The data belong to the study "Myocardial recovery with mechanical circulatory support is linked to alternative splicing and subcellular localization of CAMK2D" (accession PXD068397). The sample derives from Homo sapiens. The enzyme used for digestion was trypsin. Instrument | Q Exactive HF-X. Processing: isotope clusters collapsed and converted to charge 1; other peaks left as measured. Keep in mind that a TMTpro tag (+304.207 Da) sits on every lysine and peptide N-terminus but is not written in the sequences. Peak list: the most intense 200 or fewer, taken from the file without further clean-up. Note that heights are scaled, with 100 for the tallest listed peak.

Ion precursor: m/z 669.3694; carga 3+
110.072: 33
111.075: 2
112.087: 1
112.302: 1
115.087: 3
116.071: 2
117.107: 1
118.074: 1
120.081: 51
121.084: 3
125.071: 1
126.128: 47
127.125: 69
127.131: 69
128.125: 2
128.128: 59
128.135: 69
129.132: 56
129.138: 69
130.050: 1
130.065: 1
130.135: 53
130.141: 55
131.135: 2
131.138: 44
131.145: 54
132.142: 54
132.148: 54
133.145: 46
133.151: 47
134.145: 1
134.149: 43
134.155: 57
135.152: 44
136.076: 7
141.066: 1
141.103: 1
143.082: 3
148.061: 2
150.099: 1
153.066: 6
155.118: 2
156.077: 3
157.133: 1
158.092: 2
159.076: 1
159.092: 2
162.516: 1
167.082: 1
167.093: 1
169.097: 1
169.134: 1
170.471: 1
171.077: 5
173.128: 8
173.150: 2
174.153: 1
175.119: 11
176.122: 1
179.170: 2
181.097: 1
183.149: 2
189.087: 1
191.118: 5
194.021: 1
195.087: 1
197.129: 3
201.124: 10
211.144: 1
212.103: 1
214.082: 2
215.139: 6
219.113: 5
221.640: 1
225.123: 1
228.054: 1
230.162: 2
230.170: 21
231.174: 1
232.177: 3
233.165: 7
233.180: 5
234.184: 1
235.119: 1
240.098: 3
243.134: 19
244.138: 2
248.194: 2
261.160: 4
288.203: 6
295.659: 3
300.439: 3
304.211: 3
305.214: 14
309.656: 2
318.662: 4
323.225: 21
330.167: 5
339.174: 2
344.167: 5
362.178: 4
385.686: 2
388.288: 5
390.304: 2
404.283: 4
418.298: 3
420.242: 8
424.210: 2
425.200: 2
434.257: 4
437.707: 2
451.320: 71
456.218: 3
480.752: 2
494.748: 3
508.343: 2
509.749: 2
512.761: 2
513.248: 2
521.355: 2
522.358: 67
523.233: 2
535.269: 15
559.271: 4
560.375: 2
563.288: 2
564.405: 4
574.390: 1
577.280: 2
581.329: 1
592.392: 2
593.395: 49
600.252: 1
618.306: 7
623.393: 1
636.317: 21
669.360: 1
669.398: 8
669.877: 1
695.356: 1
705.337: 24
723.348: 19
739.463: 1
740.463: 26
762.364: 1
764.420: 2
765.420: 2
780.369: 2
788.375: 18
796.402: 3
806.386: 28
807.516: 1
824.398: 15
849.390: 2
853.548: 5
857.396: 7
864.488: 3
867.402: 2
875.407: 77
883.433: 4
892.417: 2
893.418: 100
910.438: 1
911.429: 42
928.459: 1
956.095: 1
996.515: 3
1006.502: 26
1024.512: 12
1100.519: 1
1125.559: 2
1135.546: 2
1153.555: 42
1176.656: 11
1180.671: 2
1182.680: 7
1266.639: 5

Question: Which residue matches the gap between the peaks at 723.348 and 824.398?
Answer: That is a gap of 101.050, so it matches threonine (T) (residue mass 101.048).

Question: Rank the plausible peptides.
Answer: {"DDTSTSLELFAAK": "99%"}

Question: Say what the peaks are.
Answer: 115.087 int(AA-CO) | 120.081 Imm-F | 121.084 Imm-F isotope | 126.128 reporter ion | 127.125 reporter ion | 127.131 reporter ion | 128.125 reporter ion | 128.128 reporter ion | 128.135 reporter ion | 129.132 reporter ion | 129.138 reporter ion | 130.135 reporter ion | 130.141 reporter ion | 131.135 reporter ion | 131.138 reporter ion | 131.145 reporter ion | 132.142 reporter ion | 132.148 reporter ion | 133.145 reporter ion | 133.151 reporter ion | 134.145 reporter ion | 134.149 reporter ion | 134.155 reporter ion | 135.152 reporter ion | 143.082 int(AA) | 171.077 int(TS-H2O) | 173.128 int(SL-CO) | 189.087 int(TS) | 191.118 int(FA-CO) | 201.124 int(SL) | 215.139 int(LE-CO) | 219.113 int(FA) | 225.123 int(LE-H2O) | 233.165 int(LF-CO) | 243.134 int(LE) | 244.138 int(LE) isotope | 261.160 int(LF) | 305.214 whole tag | 330.167 int(SLE) | 420.242 b1 | 451.320 y1 | 522.358 y2 | 535.269 b2 | 593.395 y3 | 618.306 b3-H2O | 636.317 b3 | 695.356 a4 | 705.337 b4-H2O | 723.348 b4 | 740.463 y4 | 796.402 a5 | 806.386 b5-H2O | 824.398 b5 | 853.548 y5 | 883.433 a6 | 893.418 b6-H2O | 911.429 b6 | 996.515 a7 | 1006.502 b7-H2O | 1024.512 b7 | 1125.559 a8 | 1135.546 b8-H2O | 1153.555 b8 | 1266.639 b9

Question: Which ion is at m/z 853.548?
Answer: Ion y5 is the peak at m/z 853.548: the last 5 residues (LFAAK), charge 1+.

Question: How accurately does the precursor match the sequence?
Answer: Expected m/z 669.3694; deviation -0.1 ppm.

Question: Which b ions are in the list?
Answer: b1, b2, b3, b4, b5, b6, b7, b8 and b9.

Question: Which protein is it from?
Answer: Titin (TTN, Q8WZ42), residues 5746 to 5758.